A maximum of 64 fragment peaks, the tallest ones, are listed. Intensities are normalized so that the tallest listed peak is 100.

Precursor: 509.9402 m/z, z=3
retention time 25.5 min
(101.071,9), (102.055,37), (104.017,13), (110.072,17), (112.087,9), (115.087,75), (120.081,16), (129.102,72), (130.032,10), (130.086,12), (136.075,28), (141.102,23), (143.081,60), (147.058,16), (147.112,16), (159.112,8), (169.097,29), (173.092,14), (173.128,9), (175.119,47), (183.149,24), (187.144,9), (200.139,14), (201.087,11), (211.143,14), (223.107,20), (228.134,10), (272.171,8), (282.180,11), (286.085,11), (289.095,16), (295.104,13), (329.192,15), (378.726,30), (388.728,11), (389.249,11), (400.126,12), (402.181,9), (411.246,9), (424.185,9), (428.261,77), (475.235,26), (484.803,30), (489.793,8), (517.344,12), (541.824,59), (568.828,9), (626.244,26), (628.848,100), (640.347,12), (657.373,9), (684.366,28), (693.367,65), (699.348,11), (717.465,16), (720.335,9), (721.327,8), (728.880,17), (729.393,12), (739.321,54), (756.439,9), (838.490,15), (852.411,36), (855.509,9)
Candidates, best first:
#1 AAEC[+71.0371]NIVVTQPRR	90%
Elemental formula: C63H110N22O20S; Calculated mass: 1526.7987 Da; Bond coverage: 9 of 12; Protein's organism: Homo sapiens; Precursor neutral mass: 1526.799 Da; Order not shown by the fragments: T9-R12
Ions assigned: [(175.119, "y1"), (657.373, "y5"), (329.192, "y5^2"), (756.439, "y6"), (378.726, "y6^2"), (855.509, "y7"), (428.261, "y7^2"), (484.803, "y8^2"), (541.824, "y9^2"), (628.848, "y10^2"), (693.367, "y11^2"), (728.880, "y12^2"), (143.081, "b2"), (411.246, "y3-17"), (640.347, "y5-17"), (838.490, "y7-17"), (684.366, "y11-18^2"), (115.087, "a2"), (173.092, "int. AE-28"), (200.139, "int. NI-28"), (201.087, "int. AE"), (228.134, "int. NI"), (289.095, "int. C[+71.0371]N"), (402.181, "int. C[+71.0371]NI"), (101.071, "Q immonium"), (102.055, "E immonium"), (112.087, "R-17 immonium")]

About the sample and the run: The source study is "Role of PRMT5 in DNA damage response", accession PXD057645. The origin of the sample is Homo sapiens. Sample conditions: treatment: untreated. The protease used was trypsin. The instrument in this experiment was Orbitrap Exploris 240; ions were fragmented by HCD.